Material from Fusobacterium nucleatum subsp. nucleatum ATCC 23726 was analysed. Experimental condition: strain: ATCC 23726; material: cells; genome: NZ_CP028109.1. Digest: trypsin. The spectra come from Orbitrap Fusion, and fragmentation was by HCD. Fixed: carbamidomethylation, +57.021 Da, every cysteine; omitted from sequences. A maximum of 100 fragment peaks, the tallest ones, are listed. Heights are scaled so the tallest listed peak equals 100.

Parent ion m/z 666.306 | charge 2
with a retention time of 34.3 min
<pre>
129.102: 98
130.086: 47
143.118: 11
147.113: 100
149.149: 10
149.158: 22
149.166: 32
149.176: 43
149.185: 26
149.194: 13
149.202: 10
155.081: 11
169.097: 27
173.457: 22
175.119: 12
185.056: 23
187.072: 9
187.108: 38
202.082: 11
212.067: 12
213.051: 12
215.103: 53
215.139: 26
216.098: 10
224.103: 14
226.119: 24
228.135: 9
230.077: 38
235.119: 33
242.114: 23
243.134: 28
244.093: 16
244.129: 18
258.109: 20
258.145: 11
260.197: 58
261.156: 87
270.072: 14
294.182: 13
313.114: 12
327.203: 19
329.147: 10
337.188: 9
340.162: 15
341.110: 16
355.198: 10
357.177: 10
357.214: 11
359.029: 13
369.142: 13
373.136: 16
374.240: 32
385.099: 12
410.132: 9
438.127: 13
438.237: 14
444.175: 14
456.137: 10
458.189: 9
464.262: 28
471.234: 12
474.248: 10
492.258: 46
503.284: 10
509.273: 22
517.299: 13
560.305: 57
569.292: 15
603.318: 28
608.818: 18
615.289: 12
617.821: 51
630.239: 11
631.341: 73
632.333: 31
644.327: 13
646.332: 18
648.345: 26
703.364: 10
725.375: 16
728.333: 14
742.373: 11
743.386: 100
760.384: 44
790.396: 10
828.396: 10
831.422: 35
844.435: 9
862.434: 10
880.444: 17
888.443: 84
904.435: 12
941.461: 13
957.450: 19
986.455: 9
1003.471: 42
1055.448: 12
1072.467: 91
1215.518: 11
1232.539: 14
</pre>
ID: VDNN(+0.98)GAEAGEINK (prob. 99%)
PTMs: deamidation on N4
Intensity explained: 39%
Cleavages seen: 12 of 12
Source protein: Fusobacterium outer membrane protein family (HMPREF0397_1154, D5RD69)
Organism: Fusobacterium nucleatum
Observed mass: 1330.597 Da
Marked peaks: y1-H2O = 129.10 | y1-NH3 = 130.09 | y1 = 147.11 | a2 = 187.11 | b2 = 215.10 | int. N(+0.98)GA = 244.09 | y2-NH3 = 244.13 | int. GAE = 258.11 | y2 = 261.16 | b3 = 329.15 | int. EIN = 357.18 | y3-NH3 = 357.21 | int. N(+0.98)GAE = 373.14 | y3 = 374.24 | b4 = 444.18 | y4 = 503.28 | y5 = 560.31 | y6 = 631.34 | y7-H2O = 742.37 | y7 = 760.38 | y8 = 831.42 | y9 = 888.44 | y10 = 1003.47 | y12-NH3 = 1215.52 | y12 = 1232.54